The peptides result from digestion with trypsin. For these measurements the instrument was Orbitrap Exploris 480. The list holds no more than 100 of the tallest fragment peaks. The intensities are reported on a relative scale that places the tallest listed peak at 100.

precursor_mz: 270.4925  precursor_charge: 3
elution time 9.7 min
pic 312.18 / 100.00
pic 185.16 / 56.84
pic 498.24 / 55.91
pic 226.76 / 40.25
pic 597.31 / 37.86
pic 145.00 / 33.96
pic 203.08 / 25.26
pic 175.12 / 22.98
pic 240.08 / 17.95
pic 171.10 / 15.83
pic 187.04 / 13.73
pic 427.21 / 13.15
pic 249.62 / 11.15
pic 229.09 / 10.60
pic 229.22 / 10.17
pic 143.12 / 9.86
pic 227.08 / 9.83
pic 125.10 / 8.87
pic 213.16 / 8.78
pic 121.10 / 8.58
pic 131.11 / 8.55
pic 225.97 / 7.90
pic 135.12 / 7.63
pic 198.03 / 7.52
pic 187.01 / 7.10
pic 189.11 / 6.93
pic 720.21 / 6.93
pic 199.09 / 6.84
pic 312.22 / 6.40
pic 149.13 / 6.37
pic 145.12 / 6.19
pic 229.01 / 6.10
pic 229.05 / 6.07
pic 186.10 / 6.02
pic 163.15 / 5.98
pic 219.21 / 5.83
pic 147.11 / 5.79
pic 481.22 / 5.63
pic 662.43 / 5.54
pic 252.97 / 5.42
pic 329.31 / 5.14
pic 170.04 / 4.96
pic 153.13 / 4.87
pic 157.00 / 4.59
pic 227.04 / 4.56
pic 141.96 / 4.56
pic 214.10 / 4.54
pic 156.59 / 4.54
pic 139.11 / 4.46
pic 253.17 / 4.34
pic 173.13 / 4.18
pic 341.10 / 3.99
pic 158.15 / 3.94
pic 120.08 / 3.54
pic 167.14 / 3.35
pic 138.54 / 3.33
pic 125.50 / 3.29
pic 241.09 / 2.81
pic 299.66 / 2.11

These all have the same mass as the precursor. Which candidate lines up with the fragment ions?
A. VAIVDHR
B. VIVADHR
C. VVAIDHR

VIVADHR, listed as B. Counting the matched b and y ions gives 5 for A, 9 for B and 5 for C.

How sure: 98%
Matched peaks: 156.59 y2^2, 175.12 y1, 185.16 a2, 213.16 b2, 214.10 y3^2, 249.62 y4^2, 312.18 y2, 427.21 y3, 481.22 y4-NH3, 498.24 y4, 597.31 y5